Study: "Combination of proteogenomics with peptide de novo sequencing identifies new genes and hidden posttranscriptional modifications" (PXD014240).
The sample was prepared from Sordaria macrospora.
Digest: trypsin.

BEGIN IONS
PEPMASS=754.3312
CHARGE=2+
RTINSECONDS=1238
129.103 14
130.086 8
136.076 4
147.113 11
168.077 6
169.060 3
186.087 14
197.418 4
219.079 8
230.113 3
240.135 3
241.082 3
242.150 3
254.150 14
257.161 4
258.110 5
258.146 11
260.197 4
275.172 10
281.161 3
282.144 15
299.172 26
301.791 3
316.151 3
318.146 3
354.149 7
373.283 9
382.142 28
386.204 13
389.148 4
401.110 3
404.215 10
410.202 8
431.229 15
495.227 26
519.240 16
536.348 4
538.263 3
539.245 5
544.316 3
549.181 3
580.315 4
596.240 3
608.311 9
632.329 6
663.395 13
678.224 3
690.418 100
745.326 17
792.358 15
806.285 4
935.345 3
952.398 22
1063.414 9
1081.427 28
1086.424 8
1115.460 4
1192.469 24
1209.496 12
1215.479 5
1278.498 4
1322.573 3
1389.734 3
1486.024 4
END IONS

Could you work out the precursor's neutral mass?
It comes to 1506.648 Da, via (m/z − 1.00728) × 2.

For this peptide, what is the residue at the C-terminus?
K = lysine.

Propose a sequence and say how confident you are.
{"QGIQEC[+57.0215]C[+57.0215]LDEQK": "high"}

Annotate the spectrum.
147.113 y1
275.172 y2
404.215 y3
519.240 y4
632.329 y5
792.358 y6
952.398 y7
1081.427 y8
1209.496 y9
1322.573 y10
186.087 b2
299.172 b3
129.103 y1-H2O
130.086 y1-NH3
257.161 y2-H2O
258.146 y2-NH3
386.204 y3-H2O
935.345 y7-NH3
1063.414 y8-H2O
1192.469 y9-NH3
596.240 y9-H2O++
168.077 b2-H2O
169.060 b2-NH3
281.161 b3-H2O
282.144 b3-NH3
410.202 b4-NH3
538.263 b5-H2O
539.245 b5-NH3
1086.424 b9-H2O
1215.479 b10-H2O
745.326 parent-H2O++
230.113 int QE-CO
242.150 int IQ
258.110 int QE
389.148 int C[+57.0215]LD
549.181 int C[+57.0215]C[+57.0215]LD

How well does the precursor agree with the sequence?
The calculated m/z comes out at 754.3294, for an error of +2.4 ppm.

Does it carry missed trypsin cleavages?
Zero missed sites.

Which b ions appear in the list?
b2 and b3.

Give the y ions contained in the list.
y1, y2, y3, y4, y5, y6, y7, y8, y9 and y10.